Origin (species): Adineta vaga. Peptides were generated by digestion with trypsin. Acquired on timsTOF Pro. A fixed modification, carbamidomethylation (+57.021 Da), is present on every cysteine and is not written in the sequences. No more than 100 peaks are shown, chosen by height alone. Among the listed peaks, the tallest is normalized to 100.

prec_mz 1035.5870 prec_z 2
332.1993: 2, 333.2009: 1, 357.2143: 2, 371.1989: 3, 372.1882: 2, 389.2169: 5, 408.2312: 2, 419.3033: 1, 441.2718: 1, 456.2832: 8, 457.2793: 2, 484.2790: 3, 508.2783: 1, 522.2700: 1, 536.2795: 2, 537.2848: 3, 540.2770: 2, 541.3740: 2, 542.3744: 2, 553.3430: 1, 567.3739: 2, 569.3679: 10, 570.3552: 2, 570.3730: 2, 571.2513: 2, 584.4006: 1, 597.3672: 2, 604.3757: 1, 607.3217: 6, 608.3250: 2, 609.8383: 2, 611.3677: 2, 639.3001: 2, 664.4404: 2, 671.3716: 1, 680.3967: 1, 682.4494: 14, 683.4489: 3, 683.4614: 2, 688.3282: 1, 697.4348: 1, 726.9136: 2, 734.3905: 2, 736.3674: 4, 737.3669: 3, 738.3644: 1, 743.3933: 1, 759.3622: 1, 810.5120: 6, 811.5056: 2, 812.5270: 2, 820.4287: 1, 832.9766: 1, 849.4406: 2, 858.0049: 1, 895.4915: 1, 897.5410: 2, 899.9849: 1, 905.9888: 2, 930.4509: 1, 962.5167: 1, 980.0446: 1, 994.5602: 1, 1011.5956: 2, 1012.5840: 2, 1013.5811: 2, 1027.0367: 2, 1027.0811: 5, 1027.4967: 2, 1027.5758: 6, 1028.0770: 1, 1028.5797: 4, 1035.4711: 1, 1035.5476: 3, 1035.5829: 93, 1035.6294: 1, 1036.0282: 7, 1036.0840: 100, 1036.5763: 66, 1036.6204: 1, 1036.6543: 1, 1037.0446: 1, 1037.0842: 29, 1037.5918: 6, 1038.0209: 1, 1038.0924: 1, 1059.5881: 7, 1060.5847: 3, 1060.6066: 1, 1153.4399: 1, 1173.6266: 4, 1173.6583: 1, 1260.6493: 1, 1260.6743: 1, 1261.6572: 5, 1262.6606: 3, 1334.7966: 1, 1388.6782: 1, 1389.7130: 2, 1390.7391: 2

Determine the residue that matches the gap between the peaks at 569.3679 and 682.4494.
For a gap of 113.0815, the match is leucine or isoleucine (L/I), with residue mass 113.0841.

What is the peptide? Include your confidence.
1. IKDVILQSNPLLEAFGNAK, firm

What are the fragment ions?
332.1993 y3 +NAK
389.2169 y4 +G
536.2795 y5 +F
607.3217 y6 +A
736.3674 y7 +E
849.4406 y8 +L
962.5167 y9 +L
1059.5881 y10 +P
1173.6266 y11 +N
1260.6493 y12 +S
357.2143 b3 +IKD
456.2832 b4 +V
569.3679 b5 +I
682.4494 b6 +L
810.5120 b7 +Q
897.5410 b8 +S
1011.5956 b9 +N
611.3677 b11^2 +PL
1334.7966 b12 +L
372.1882 y4-NH3
905.9888 y17-H2O^2
664.4404 b6-H2O
994.5602 b9-NH3
832.9766 b15-NH3^2
541.3740 a5
1027.0811 prec-NH3^2
1035.5829 prec^2
441.2718 internal DVIL
570.3730 b5 iso1
608.3250 y6 iso1
683.4489 b6 iso1
737.3669 y7 iso1
738.3644 y7 iso2
1027.5758 prec-NH3^2 iso1
1028.0770 prec-NH3^2 iso2
1036.0840 prec^2 iso1
1060.5847 y10 iso1

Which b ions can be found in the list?
b3, b4, b5, b6, b7, b8, b9, b11 and b12.

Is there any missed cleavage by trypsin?
The missed-cleavage count is 1, with no cut after K2.

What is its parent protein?
Uncharacterized protein (IZO911_LOCUS32013, A0A815AXP6, Adineta steineri), residues 114 to 132 (shared; other genes: 7).